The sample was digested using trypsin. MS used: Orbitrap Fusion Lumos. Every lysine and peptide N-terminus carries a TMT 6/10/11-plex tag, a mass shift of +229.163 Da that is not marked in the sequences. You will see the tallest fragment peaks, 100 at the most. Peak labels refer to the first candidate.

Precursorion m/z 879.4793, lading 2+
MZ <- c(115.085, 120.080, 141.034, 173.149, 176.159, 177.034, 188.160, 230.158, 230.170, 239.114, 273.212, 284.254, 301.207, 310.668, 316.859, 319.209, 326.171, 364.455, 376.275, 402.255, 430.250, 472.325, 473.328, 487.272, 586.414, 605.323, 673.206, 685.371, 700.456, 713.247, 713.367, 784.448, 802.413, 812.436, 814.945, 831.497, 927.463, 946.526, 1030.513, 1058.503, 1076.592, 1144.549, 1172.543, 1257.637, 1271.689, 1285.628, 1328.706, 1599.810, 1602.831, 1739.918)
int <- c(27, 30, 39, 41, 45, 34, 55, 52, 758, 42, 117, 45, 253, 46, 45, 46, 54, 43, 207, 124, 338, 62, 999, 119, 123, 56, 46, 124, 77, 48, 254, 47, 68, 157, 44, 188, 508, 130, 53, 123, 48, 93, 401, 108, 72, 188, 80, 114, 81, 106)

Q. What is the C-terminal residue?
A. Lysine (K).

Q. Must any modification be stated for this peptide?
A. No reportable modification.

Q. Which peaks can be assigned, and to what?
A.
ion	m/z
y1 +K	376.275
y2 +P	473.328
y3 +L	586.414
y4 +N	700.456
y5 +M	831.497
y6 +D	946.526
y9 +PEV	1271.689
y10 +G	1328.706
b1 +A	301.207
b2 +E	430.250
b3 +G	487.272
b5 +PE	713.367
b6 +V	812.436
b7 +D	927.463
b8 +M	1058.503
b9 +N	1172.543
b10 +L	1285.628
a1	273.212
a2	402.255
a5	685.371
a8	1030.513
a9	1144.549
a10	1257.637
int PEV	326.171
whole tag	230.170

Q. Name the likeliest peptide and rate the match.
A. AEGPEVDMNLPK
Estimated probability: 99%

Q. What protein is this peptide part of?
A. AHNAK nucleoprotein (AHNAK, A0A8C0MJ24), residues 891 to 902; number of other genes with the same peptide: 2.

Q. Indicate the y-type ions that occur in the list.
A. y1, y2, y3, y4, y5, y6, y9 and y10.